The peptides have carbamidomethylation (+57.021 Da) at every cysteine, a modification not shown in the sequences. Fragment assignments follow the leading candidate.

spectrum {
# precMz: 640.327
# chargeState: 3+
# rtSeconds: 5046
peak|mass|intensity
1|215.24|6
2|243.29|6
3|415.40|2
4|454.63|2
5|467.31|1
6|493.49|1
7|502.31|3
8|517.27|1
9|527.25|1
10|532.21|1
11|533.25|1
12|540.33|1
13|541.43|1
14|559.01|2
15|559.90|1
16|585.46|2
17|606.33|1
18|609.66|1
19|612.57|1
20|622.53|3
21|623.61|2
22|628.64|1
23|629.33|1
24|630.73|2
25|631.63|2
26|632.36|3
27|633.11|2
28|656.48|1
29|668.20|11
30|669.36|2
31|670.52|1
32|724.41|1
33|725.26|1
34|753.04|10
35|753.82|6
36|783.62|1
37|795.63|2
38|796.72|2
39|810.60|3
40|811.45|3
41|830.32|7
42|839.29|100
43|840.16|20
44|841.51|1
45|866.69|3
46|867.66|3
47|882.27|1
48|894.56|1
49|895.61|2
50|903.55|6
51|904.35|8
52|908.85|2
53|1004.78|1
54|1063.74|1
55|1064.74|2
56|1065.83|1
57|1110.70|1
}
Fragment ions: 795.63 y7; 866.69 y8; 502.31 y9^2; 559.01 y10^2; 632.36 y11^2; 668.20 y12^2; 753.04 y14^2; 810.60 y15^2; 839.29 y16^2; 903.55 y17^2; 243.29 b2; 585.46 b6; 215.24 a2
Peptide matches:
1) LEGDGLAFLHAGGTIYER - 0.99
Molecular formula: C86H131N23O27
Intensity explained: 61%
Bonds covered: 10 of 17
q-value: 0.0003
Species: Thermaerobacillus caldiproteolyticus
Residues the ladder does not order: G5-L6, G12-R18

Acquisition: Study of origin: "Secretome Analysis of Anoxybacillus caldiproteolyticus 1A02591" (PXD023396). Derived from Thermaerobacillus caldiproteolyticus. Secreted proteases of a thermophilic deep-sea hydrothermal vent bacterium were surveyed to understand its role in organic nitrogen degradation. The strain was grown in casein medium and the culture supernatant proteome was analysed in a single run. Culture supernatant after 12 h at 55°C in casein medium; proteins precipitated with TCA/acetone, denatured in guanidine-HCl, reduced, alkylated, trypsin digested, ZipTip C18 desalted; LC-MS/MS on LTQ Orbitrap Elite. Recorded for this sample: strain: 1A02591; material: culture supernatant (secretome); medium: casein medium (0.3% casein, 0.2% yeast extract, artificial seawater, pH 7.5); time: 12 h growth at 55°C; extract: TCA/acetone precipitated proteins, trypsin digest; genome: JAEILW000000000. Protease used: trypsin. The mass spectrometer used was LTQ Orbitrap Elite, with CID as the fragmentation method. The fragment scans are low resolution (about ±0.5 m/z).